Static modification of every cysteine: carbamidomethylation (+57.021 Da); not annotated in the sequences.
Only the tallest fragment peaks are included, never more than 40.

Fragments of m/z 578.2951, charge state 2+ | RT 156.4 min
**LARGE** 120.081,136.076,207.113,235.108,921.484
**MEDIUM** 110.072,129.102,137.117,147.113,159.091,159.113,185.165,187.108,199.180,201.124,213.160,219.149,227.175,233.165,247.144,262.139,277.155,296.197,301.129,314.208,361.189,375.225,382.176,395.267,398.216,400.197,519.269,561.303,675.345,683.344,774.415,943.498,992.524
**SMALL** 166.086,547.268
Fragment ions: y1 (147.11), y2 (262.14), y3 (375.23), y4 (561.30), y5 (675.35), y6 (774.42), y7 (921.48), y8 (992.52), b2 (235.11), b3 (382.18), y1-H2O (129.10), a2 (207.11), int(FV-CO) (219.15), int(FV) (247.14), int(NW) (301.13), int(FVN) (361.19), int(VNW) (400.20), int(FVNW) (547.27), Imm-F (120.08), Imm-Y (136.08), Imm-W (159.09)
Interpretation: YAFVNWIN(+0.98)K
Confidence: secure, 99%
Precursor mass error: -0.3 ppm
Share of listed intensity explained: 72%
Observed mass: 1154.576 Da

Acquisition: The sample material stems from Homo sapiens. Recorded for this sample: material: formalin-fixed paraffin-embedded tumor tissue; clinical group: diffuse large B-cell lymphoma; mixed: patient tumor and super-SILAC cell line standard; extract: tryptic peptides, strong anion exchange fractionation. The protein sample was treated with trypsin for digestion. For these spectra the fragmentation method was HCD.